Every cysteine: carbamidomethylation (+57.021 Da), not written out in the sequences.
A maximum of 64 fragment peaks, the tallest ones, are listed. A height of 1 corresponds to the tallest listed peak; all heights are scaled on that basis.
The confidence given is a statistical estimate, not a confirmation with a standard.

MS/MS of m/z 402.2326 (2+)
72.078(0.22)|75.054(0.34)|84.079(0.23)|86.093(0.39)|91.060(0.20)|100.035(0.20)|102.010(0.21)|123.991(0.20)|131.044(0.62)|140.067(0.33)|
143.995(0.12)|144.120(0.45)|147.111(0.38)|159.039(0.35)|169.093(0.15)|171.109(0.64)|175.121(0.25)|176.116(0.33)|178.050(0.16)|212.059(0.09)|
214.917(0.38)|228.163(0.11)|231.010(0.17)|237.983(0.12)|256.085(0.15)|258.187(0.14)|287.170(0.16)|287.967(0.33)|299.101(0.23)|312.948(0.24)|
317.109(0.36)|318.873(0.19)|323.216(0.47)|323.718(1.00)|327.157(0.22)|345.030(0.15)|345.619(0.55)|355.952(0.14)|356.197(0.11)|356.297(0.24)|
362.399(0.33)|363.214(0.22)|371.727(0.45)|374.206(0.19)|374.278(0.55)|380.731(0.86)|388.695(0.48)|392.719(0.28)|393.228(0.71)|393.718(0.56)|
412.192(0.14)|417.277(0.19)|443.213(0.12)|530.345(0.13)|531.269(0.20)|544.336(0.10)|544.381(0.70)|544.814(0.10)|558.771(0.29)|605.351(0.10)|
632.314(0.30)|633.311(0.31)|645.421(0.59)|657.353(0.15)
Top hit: [+43.0058]-DTGIVKK 90%
Modified residues: carbamylation on the N-terminus | Molecular formula: C34H62N10O12 | Calculated mass: 802.4549 Da | Mass error: -5.2 ppm | Share of listed intensity explained: 32% | Backbone bonds with an ion: 5 of 6 | Precursor neutral mass: 802.451 Da | Residues the ladder does not order: V5-K6
Fragment matches:
  72.078 imm V
  84.079 imm K-NH3
  131.044 a1
  147.111 y1
  159.039 b1
  299.101 b3-H2O
  317.109 b3
  323.216 y6++
  374.278 y3
  393.228 p-H2O++
  393.718 p-NH3++
  544.381 y5
  645.421 y6
  657.353 b6

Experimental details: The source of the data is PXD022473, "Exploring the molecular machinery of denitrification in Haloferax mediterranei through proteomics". In terms of species, the sample is from Haloferax mediterranei ATCC 33500. Enzyme: trypsin. The experiment used CID for fragmentation.